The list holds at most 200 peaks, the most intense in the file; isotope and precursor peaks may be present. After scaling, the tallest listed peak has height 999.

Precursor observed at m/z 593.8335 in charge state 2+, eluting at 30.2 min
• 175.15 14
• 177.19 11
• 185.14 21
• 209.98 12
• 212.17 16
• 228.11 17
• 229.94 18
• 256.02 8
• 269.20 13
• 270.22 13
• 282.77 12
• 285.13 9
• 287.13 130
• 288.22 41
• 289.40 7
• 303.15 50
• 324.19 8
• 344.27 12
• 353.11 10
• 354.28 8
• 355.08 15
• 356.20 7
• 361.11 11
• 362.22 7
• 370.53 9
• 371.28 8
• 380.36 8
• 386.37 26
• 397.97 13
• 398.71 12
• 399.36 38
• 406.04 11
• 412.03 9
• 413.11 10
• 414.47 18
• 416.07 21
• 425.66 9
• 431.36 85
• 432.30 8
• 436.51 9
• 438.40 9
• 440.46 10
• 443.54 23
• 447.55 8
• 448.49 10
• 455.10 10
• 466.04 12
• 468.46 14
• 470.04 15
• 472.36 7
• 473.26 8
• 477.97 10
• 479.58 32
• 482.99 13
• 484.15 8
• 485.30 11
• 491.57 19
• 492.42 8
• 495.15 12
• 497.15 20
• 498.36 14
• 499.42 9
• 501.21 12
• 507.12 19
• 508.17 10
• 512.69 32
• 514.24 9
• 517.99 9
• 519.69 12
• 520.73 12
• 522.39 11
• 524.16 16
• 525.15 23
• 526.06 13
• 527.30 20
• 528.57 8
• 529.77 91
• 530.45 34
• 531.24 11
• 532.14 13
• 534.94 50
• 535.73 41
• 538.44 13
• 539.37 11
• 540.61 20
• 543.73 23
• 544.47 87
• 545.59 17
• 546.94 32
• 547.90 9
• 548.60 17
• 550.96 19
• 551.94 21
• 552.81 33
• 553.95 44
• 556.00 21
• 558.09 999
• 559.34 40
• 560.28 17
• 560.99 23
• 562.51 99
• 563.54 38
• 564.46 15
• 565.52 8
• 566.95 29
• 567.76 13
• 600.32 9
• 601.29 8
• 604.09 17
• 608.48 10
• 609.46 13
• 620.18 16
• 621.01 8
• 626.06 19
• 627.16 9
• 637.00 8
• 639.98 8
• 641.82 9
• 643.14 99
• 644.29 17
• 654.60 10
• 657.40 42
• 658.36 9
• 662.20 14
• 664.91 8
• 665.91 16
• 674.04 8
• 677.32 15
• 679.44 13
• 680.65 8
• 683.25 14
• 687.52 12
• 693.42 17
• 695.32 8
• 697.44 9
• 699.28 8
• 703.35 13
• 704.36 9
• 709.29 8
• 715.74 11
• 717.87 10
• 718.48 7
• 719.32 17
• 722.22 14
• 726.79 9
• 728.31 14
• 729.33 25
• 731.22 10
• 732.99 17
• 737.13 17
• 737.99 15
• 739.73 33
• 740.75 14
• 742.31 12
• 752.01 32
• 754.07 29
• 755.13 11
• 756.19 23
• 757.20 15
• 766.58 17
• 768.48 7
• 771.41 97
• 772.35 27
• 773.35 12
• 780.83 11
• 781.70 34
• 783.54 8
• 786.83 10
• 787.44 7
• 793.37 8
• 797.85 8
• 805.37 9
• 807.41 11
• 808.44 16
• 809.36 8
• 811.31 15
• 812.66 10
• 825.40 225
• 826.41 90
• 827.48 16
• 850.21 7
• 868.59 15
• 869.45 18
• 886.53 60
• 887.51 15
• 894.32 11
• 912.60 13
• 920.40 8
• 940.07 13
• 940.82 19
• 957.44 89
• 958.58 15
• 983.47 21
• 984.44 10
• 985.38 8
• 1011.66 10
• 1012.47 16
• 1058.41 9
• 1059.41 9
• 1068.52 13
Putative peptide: (+57.02)-ATADNLIKQR
Probability: 70%
Neutral mass: 1185.652 Da
Peak assignments: y2 (303.15), y6²⁺ (386.37), b4 (416.07), y3 (431.36), y3 iso1 (432.30), y9²⁺ (529.77), y4 (544.47), y4 iso1 (545.59), b6 (643.14), b6 iso1 (644.29), y5 (657.40), y5 iso1 (658.36), b7 (756.19), y6 (771.41), y6 iso1 (772.35), y7 (886.53), y7 iso1 (887.51), y8 (957.44), y8 iso1 (958.58)

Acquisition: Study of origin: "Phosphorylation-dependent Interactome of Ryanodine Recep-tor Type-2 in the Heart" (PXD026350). The sample derives from Mus musculus. Recorded for this sample: material: heart ventricle lysate. Digestion was done with trypsin. These are CID spectra acquired on LTQ Orbitrap Discovery. MS2 resolution: low (0.5 m/z tolerance).